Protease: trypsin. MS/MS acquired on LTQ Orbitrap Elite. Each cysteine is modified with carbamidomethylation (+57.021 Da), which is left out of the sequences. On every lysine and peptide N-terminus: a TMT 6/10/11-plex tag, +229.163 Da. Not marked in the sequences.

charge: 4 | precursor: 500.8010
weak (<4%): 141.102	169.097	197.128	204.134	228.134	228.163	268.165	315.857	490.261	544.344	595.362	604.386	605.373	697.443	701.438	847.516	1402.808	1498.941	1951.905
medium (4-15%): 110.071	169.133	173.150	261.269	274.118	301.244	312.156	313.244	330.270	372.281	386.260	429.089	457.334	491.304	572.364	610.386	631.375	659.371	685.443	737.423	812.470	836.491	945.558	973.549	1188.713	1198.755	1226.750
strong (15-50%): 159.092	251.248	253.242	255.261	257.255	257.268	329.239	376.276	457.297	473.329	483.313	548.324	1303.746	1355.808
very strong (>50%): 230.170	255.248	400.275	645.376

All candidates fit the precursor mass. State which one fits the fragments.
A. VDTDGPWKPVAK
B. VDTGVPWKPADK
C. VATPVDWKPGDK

Choice C, VATPVDWKPGDK.

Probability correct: 99%
Identified fragments: b2 400.275; cleaved tag 230.170; y4 645.376; a3 473.329; b1 329.239; b3-18 483.313; y1 376.276; y3 548.324; immonium W 159.092; y7 1303.746; b8 1355.808; a1 301.244; b6 812.470; y6 1188.713; int. DWK 659.371; a2 372.281; int. PV-28 169.133; int. PVD 312.156; y2 491.304; y8 1402.808; int. WK 544.344; int. PV 197.128; b5 697.443